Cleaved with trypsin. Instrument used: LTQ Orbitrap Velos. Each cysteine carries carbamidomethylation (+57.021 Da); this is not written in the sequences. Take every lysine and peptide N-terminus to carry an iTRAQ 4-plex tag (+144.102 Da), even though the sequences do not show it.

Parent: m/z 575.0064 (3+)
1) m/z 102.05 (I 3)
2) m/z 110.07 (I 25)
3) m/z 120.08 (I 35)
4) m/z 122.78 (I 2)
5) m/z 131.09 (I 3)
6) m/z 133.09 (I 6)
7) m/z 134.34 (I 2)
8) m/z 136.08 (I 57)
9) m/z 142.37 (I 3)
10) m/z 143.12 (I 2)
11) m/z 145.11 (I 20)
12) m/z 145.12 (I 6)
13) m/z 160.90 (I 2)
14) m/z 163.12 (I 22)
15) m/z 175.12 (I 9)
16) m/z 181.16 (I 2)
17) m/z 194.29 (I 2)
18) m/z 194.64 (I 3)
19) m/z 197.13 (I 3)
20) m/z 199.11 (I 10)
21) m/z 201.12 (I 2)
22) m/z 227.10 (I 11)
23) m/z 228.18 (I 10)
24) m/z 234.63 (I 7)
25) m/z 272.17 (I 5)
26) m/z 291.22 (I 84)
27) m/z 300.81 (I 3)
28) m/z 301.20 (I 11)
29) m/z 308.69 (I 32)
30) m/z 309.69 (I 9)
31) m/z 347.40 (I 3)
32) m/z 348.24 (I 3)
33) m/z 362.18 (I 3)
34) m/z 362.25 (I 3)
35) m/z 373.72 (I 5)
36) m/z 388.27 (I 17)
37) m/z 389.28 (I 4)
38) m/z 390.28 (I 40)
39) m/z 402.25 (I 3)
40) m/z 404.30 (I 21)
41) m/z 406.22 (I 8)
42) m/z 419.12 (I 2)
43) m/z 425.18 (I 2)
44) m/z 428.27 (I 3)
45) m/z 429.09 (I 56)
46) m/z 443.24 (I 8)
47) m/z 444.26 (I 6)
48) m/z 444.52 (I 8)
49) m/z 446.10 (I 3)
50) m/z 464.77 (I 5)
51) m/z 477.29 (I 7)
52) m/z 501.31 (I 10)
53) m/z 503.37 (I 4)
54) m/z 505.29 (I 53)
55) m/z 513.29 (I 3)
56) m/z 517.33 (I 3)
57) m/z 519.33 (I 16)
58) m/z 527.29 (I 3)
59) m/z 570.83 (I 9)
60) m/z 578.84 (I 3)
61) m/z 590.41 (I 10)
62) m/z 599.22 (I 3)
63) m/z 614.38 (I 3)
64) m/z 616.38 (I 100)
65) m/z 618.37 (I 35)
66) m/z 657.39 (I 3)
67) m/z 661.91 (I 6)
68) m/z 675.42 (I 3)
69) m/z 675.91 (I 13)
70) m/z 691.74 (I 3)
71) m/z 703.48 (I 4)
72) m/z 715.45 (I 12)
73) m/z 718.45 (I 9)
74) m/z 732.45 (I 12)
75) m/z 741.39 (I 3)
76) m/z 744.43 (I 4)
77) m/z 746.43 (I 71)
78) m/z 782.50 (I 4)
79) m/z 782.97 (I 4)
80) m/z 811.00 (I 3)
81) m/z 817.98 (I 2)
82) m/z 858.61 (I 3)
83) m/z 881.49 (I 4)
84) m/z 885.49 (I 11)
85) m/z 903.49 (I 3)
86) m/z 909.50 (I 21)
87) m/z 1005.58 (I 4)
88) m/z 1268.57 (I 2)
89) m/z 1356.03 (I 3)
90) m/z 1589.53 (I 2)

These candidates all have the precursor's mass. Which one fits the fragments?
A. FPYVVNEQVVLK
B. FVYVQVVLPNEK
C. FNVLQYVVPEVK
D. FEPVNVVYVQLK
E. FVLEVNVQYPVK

C, peptide FNVLQYVVPEVK.

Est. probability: 0.99
Fragment matches: y1 (291.22), y2 (390.28), y3 (519.33), y4 (616.38), y4 2+ (308.69), y5 (715.45), b2 (406.22), b3 (505.29), b4 (618.37), b5 (746.43), b6 (909.50), y3-H2O (501.31), a3 (477.29), int VP (197.13), int PE-CO (199.11), int PE (227.10), imm. E (102.05), imm. F (120.08), imm. Y (136.08)